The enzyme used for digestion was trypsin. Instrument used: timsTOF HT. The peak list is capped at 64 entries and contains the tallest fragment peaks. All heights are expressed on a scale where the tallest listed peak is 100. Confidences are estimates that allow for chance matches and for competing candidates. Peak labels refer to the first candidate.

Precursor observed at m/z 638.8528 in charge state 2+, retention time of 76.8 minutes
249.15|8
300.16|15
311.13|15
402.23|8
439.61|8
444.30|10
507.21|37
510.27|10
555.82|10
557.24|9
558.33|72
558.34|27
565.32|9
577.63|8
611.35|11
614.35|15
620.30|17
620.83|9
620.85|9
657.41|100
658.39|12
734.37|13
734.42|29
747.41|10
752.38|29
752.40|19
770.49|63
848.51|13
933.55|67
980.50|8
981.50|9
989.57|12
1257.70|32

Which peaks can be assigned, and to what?
mz,ion
444.30,y4+
558.34,y5+ +N
657.41,y6+ +V
770.49,y7+ +L
933.55,y8+ +Y
507.21,b4+
620.30,b5+ +L

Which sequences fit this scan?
{"DDIYLVNVIGR": "very strong, 99%"}

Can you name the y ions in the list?
y4, y5, y6, y7 and y8.

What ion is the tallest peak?
The peak at m/z 657.41 is the ion y6+, which here means the last 6 residues (VNVIGR), charge 1+.